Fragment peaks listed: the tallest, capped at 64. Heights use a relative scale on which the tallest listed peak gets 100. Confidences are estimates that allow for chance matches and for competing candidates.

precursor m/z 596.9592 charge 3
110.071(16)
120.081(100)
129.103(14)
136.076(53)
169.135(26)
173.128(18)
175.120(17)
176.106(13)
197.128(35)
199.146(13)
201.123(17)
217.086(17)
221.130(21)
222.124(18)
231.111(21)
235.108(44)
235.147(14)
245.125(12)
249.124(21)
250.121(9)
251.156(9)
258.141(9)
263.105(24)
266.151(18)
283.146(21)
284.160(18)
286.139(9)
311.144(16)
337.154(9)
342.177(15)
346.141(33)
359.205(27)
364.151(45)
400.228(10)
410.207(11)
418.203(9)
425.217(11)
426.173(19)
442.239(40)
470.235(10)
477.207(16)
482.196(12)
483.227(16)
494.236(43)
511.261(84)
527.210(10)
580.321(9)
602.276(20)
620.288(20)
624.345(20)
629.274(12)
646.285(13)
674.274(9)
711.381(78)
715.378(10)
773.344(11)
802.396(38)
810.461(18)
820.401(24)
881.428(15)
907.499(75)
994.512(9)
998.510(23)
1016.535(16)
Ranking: {"FTDFYVPVSLC[Carbamidomethyl]TPSR": 0.99}
Formula: C82H121N19O24S; Monoisotopic mass: 1787.8553 Da; Precursor error: +0.3 ppm; Explained intensity: 44%; Backbone bonds with an ion: 8 of 14; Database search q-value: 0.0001; From protein: Arylsulfatase A (ARSA, G1SUZ7); Position in protein: 59-73; Order not shown by the fragments: F1-T2, F4-Y5, P7-V8, S9-L10, C11-T12, P13-S14
Interpreted peaks: imm(F) (120.081), imm(Y) (136.076), y1 (175.120), a2 (221.130), b2-H2O (231.111), y2-NH3 (245.125), b2 (249.124), PVS-H2O internal (266.151), PVS internal (284.160), TPS internal (286.139), y3-NH3 (342.177), b3-H2O (346.141), y3 (359.205), b3 (364.151), FYV internal (410.207), y4-H2O (442.239), y5-H2O (602.276), y5 (620.288), a5 (646.285), b5 (674.274), b6 (773.344), y7-H2O (802.396), y7 (820.401), y9-H2O (998.510), y9 (1016.535)

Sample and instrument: The sample comes from Oryctolagus cuniculus cuniculus. The study asks whether 18 generations of selection for daily growth in a paternal rabbit line changed seminal traits, seminal plasma and sperm proteome, and fertility, comparing two groups re-derived from vitrified embryos. This dataset is the spectral library for spermatozoon membrane proteins, built from a pool of all membrane samples. Peptides were produced with trypsin as the protease. The instrument used was TripleTOF 5600.